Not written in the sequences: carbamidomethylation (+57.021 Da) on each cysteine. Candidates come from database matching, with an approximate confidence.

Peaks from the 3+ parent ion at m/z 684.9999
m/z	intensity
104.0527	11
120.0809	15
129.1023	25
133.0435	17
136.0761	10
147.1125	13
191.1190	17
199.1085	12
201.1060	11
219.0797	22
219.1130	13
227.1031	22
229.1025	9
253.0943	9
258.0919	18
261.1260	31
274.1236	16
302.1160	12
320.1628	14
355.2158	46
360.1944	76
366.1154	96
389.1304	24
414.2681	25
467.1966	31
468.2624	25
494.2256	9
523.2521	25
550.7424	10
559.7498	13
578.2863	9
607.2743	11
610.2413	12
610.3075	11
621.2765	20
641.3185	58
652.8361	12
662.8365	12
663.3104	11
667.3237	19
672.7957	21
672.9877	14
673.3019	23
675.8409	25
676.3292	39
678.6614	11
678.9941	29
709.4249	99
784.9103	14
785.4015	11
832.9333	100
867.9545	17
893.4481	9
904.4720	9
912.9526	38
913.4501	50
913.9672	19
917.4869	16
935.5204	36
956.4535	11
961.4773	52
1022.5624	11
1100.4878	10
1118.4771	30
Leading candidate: MPCPSRNTSSPEPPTPGLK
Reliability: 0.99
Precursor mass error: +0.5 ppm
Share of listed intensity explained: 51%
Peak assignments:
- 104.0527: Imm-M
- 129.1023: y1-18
- 133.0435: Imm-C(cam)
- 147.1125: y1
- 201.1060: a2
- 229.1025: b2
- 355.2158: y7^2
- 389.1304: b3
- 414.2681: y4
- 468.2624: y9^2
- 550.7424: b10-18^2
- 559.7498: b10^2
- 641.3185: y18^3
- 662.8365: y13^2
- 672.7957: b12^2
- 673.3019: b12^2 13C
- 678.9941: p-18^3
- 709.4249: y7
- 832.9333: y16^2
- 912.9526: y17^2
- 913.4501: y17^2 13C
- 935.5204: y9
- 961.4773: y18^2
- 1022.5624: y10
- 1118.4771: b10

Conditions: Recorded for this sample: run type: standard. The fragmentation method was HCD. Sample: chemically synthesised peptides.